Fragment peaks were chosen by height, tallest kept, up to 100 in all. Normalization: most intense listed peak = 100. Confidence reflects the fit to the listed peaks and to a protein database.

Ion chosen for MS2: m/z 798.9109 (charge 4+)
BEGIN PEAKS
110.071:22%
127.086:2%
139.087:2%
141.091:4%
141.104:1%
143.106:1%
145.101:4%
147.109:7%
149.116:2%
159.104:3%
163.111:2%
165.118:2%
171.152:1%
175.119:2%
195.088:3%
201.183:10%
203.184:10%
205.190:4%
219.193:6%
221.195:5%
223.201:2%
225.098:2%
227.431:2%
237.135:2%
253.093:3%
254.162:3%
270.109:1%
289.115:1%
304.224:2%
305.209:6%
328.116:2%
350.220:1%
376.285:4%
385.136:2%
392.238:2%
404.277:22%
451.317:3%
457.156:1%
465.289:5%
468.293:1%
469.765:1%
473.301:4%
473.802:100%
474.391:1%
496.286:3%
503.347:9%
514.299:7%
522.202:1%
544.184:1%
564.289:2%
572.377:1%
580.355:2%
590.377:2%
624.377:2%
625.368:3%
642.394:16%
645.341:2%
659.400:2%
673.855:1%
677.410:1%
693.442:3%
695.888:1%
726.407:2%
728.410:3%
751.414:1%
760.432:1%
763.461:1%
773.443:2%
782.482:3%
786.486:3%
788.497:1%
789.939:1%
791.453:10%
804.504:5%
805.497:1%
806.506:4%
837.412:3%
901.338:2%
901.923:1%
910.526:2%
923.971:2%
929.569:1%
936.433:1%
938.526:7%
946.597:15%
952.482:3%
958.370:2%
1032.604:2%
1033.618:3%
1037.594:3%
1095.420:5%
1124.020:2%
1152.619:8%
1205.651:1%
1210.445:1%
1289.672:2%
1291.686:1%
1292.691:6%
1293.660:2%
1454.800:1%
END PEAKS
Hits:
- (+304.21)-VVSSNFVDHGPDDESLEDPRLEK(+304.21)	99%
PTMs: an iTRAQ 8-plex tag on the N-terminus and an iTRAQ 8-plex tag on K23
Elemental formula: C124[13C]14H218N36[15N]2O48
Calculated monoisotopic mass: 3191.6196 Da
Explained intensity: 62%
Bonds covered: 16 of 22
Observed mass: 3191.614 Da
Peaks accounted for:
ion	m/z
y1	451.32
y2	580.36
y3	693.44
y5	946.60
y5^2+	473.80
y9^2+	695.89
y13^2+	923.97
y14^2+	952.48
b1	404.28
b2	503.35
b3	590.38
b4	677.41
b5	791.45
b6	938.53
b7	1037.59
b8	1152.62
b9	1289.67
b9^2+	645.34
b10^2+	673.86
b13^2+	837.41
b14^2+	901.92
b18^2+	1124.02
y5-NH3	929.57
y5-NH3^2+	465.29
y10-H2O^2+	751.41
b3-H2O	572.38
b4-H2O	659.40
b5-H2O	773.44
b15-H2O^2+	936.43
a1	376.29
a5	763.46
a6	910.53
internal HG	195.09
internal DH-CO	225.10
internal DH	253.09
internal PR	254.16
internal GPD	270.11
internal SSN	289.12
internal PDD	328.12
internal GPDD	385.14
internal PDDE	457.16
internal PRLE	496.29
internal PDDES	544.18
imm(H)	110.07
cleaved tag	305.21

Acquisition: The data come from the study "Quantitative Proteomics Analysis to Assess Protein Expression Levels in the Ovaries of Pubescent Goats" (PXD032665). The analysed material came from Capra hircus. Conditions of this sample: strain: Anhui white goat; material: ovary; itraq mix: prepubertal and pubertal ovaries. Proteolysis: trypsin. Measured on Q Exactive HF.